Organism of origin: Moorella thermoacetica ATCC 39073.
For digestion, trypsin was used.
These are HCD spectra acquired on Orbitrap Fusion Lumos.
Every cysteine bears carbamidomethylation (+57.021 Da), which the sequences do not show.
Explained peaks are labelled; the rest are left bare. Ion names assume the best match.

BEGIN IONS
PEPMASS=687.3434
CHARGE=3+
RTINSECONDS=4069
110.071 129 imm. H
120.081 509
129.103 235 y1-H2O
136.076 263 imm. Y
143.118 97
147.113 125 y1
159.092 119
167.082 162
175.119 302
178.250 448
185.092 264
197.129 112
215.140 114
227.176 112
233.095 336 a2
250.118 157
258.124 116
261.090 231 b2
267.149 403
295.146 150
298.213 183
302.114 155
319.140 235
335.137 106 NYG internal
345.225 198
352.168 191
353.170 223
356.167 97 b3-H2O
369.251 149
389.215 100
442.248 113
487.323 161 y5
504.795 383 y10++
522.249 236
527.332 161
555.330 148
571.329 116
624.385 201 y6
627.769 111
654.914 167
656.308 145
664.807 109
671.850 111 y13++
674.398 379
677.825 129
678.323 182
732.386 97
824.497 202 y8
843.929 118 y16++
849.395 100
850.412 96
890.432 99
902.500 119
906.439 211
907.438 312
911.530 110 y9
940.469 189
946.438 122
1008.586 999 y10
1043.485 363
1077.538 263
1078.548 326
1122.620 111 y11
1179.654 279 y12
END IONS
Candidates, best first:
1. EMLTENYGNPSSLHGLGIK: 99%
Mods: none
Molecular formula: C89H142N24O30S
Explained intensity: 32%
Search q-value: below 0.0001
Order not shown by the fragments: E1-M2, T4-N6, S12-L13, G15-I18